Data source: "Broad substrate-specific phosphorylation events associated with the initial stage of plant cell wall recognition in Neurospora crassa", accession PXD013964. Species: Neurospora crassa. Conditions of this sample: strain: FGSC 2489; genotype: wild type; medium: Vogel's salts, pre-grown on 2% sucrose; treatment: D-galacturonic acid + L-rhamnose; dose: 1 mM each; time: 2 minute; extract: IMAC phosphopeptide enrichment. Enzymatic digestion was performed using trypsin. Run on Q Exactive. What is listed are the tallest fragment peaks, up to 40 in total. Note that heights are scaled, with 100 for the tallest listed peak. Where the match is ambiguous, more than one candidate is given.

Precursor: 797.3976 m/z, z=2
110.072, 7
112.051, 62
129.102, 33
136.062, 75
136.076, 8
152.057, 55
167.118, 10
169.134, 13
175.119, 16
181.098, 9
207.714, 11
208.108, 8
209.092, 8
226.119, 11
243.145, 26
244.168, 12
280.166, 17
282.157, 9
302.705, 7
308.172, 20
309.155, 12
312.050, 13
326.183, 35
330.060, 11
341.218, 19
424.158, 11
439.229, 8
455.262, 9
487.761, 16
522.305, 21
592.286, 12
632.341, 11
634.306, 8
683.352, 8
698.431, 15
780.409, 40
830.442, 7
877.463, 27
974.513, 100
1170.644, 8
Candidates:
- KNT[+79.9663]PVPPPPMGGPPK - firm
Molecular formula: C69H113N18O21PS | Intensity explained: 49% | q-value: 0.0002 | From protein: Golgi reassembly stacking protein (NCU09217, Q1K6C8) | Organism: Neurospora crassa | Neutral mass: 1592.781 Da
Peaks accounted for:
129.102  y1-H2O
226.119  b2-NH3
243.145  b2
244.168  y2
309.155  int. GGPP
326.183  b3-H3PO4
341.218  y3
424.158  b3
439.229  y9^2+
455.262  y5
487.761  y10^2+
522.305  b5-H3PO4
683.352  y7
780.409  y8
877.463  y9
974.513  y10
1170.644  y12